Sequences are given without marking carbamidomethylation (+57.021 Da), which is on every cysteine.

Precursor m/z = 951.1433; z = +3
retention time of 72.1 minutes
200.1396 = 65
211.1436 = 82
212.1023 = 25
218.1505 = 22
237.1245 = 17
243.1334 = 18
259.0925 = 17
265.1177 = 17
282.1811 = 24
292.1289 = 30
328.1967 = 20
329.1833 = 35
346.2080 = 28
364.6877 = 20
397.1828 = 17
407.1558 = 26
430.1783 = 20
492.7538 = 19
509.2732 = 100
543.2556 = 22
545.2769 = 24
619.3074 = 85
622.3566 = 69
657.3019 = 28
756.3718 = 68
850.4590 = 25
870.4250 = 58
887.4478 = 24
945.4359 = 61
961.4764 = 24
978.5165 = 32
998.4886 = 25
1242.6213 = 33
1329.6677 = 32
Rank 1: NPNAM[Oxidation]LVNLEEPLASTYQDILYQAK, very high
Modifications: oxidation on M5
Chemical formula: C126H199N31O42S
Monoisotopic mass: 2850.4110 Da
Share of listed intensity explained: 77%
Bond coverage: 13 of 24
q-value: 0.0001
Organism: Homo sapiens
Neutral mass: 2850.408 Da
Assigned peaks:
200.1396 = 65 = y(2)-18
211.1436 = 82 = int PL
212.1023 = 25 = b(2)
218.1505 = 22 = y(2)
237.1245 = 17 = int TY-28
243.1334 = 18 = int LE
259.0925 = 17 = int EE
265.1177 = 17 = int TY
282.1811 = 24 = int PLA
292.1289 = 30 = int YQ
328.1967 = 20 = y(3)-18
329.1833 = 35 = y(3)-17
346.2080 = 28 = y(3)
364.6877 = 20 = n/a
397.1828 = 17 = b(4)
407.1558 = 26 = int YQD
430.1783 = 20 = int PNAM[Oxidation]
492.7538 = 19 = n/a
509.2732 = 100 = y(4)
543.2556 = 22 = int PNAM[Oxidation]L
545.2769 = 24 = n/a
619.3074 = 85 = n/a
622.3566 = 69 = y(5)
657.3019 = 28 = b(6)
756.3718 = 68 = b(7)
850.4590 = 25 = y(7)
870.4250 = 58 = b(8)
887.4478 = 24 = n/a
945.4359 = 61 = n/a
961.4764 = 24 = n/a
978.5165 = 32 = y(8)
998.4886 = 25 = n/a
1242.6213 = 33 = y(10)
1329.6677 = 32 = y(11)

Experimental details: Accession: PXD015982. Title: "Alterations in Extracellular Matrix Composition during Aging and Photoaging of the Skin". Biological source: Homo sapiens. Cryo-milled skin was extracted step-wise into a cellular fraction (NaCl/CHAPS), a soluble ECM fraction (chaotrope) and an insoluble ECM fraction (CNBr digest). Each fraction was digested by FASP with trypsin and analysed by nanoLC C18 120-min gradient on an LTQ Orbitrap Velos with top-20 CID. Experimental condition: material: skin, hip; extract: cellular fraction (NaCl/CHAPS). The digestion used trypsin. The experiment used LTQ Orbitrap Velos as its mass spectrometer.